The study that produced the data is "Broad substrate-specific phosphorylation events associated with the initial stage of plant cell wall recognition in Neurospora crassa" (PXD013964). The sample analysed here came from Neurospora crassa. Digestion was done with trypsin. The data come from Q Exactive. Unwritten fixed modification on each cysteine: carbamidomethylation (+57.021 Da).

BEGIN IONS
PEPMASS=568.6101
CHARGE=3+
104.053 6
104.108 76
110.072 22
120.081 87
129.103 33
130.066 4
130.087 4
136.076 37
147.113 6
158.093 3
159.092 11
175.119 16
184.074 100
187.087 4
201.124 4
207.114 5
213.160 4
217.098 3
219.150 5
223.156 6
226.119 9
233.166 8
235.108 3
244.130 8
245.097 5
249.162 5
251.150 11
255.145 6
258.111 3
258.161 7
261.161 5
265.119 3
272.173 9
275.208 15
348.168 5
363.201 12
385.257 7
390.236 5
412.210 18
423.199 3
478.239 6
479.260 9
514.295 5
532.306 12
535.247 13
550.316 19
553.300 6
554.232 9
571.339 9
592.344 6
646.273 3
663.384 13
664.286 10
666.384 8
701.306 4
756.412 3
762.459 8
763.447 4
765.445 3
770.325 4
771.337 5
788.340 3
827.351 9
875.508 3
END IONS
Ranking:
* WVPMM(ox)TADNAWLPR	60%
* WVPM(ox)MTADNAWLPR	30%
Taxon: Neurospora crassa | Observed mass: 1702.808 Da
Annotation, taking the likeliest candidate:
- imm(M), 104.053
- y1-17, 158.093
- imm(W), 159.092
- y1, 175.119
- y2-17, 255.145
- a2, 258.161
- y2, 272.173
- y3, 385.257
- y4, 571.339
- y6, 756.412